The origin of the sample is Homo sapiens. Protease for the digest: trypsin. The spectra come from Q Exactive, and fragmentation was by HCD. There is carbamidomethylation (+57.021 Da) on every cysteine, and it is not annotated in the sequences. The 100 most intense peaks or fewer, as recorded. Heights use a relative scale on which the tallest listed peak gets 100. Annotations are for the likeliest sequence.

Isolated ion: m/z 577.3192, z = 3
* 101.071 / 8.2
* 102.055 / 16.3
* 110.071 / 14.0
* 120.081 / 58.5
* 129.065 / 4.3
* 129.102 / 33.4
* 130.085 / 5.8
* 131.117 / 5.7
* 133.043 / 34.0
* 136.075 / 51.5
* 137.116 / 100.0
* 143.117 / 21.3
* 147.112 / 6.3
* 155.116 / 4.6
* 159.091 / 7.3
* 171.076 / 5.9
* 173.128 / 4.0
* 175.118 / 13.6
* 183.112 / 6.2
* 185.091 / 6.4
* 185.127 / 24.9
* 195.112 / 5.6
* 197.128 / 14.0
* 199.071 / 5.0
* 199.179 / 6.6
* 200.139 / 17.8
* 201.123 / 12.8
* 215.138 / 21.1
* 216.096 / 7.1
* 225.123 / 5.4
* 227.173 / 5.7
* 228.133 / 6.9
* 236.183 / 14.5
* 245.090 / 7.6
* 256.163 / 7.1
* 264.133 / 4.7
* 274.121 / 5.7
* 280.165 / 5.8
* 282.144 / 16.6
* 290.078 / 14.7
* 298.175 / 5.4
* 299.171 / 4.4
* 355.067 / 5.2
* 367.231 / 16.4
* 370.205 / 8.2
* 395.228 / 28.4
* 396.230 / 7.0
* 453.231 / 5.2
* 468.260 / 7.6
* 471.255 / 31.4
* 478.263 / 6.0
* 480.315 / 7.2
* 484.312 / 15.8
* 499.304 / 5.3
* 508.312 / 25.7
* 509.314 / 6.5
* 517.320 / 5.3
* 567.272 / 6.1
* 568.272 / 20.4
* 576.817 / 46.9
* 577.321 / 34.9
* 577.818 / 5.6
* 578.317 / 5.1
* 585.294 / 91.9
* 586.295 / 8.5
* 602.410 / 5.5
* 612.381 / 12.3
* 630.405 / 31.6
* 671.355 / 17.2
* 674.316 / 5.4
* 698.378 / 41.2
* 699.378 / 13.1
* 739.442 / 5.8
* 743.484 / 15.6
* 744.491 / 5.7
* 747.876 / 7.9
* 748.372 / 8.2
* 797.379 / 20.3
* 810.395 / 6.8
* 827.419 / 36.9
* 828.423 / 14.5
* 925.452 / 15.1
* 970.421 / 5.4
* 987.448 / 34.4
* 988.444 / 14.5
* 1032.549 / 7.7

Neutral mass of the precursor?
1728.936 Da. Working: subtract the proton mass 1.00728 from the m/z, then multiply by 3.

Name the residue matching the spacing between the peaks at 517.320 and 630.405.
Gap of 113.085 observed, consistent with residue mass 113.084 for leucine or isoleucine (L/I).

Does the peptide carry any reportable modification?
Yes, it has a heavy SILAC label on K1 and a heavy SILAC label on R15.

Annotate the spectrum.
185.127: y1 +R(+10)
256.163: y2 +A
370.205: y3 +N
471.255: y4 +T
585.294: y5 +N
698.378: y6 +I
827.419: y7 +E
987.448: y8 +C
747.876: y13++
236.183: b2 +K(+8)V
517.320: b5 +PPS
630.405: b6 +L
743.484: b7 +L
1032.549: b9 +CE
568.272: y5-NH3
810.395: y7-NH3
970.421: y8-NH3
499.304: b5-H2O
602.410: a6
264.133: PPS-H2O internal
280.165: PSL-H2O internal
282.144: PPS internal
298.175: PSL internal
395.228: PPSL internal
508.312: PPSLL internal
102.055: imm E
133.043: imm C(cam)
396.230: PPSL internal iso1
509.314: PPSLL internal iso1
586.295: y5 iso1
699.378: y6 iso1
744.491: b7 iso1
748.372: y13++ iso1
828.423: y7 iso1
988.444: y8 iso1

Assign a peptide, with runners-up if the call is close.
{"K(+8)VPPSLLCEINTNAR(+10)": 0.99}

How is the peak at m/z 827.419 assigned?
Peak m/z 827.419 -> y7: the last 7 residues (EINTNAR), charge 1+.

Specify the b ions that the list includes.
b2, b5, b6, b7 and b9.